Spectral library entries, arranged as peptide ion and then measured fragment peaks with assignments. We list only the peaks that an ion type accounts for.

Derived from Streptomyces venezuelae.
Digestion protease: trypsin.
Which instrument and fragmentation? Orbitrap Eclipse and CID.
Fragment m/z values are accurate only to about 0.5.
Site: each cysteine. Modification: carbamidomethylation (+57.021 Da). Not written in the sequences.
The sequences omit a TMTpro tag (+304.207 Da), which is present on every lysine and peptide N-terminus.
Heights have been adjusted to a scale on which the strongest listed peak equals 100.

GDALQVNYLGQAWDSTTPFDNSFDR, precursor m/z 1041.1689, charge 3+
548.40, 7 b3;
583.50, 26 b8^2;
638.32, 4 y5;
640.00, 10 b9^2;
661.39, 7 b4;
753.40, 7 y6;
768.25, 100 b12^2;
789.59, 8 b5;
790.53, 5 b5 M+1;
861.43, 17 b13^2;
888.65, 20 b6;
889.66, 7 b6 M+1;
918.89, 12 b14^2;
922.67, 5 y16^2;
997.51, 92 y8;
998.52, 56 y8 M+1;
1002.69, 5 b7;
1003.75, 18 b16-H2O^2;
1054.38, 26 b17-H2O^2;
1098.56, 20 y9;
1165.69, 13 b8;
1166.67, 7 b8 M+1;
1199.58, 5 y10;
1278.74, 21 b9;
1286.66, 17 y11;
1287.65, 18 y22^2;
1335.79, 6 b10;
1401.62, 13 y12;
1463.87, 14 b11;
1534.90, 10 b12;
1570.71, 3 y13-NH3;
1587.84, 5 y13;
1658.76, 4 y14;
1659.78, 4 y14 M+1
Confidence in the match: 99%

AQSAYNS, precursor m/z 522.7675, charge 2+
220.11, 5 y2;
366.17, 2 y3-NH3;
383.21, 3 y3;
513.97, 100 precursor-H2O^2;
591.40, 1 b3;
662.48, 15 b4;
825.55, 17 b5
Confidence in the match: 98%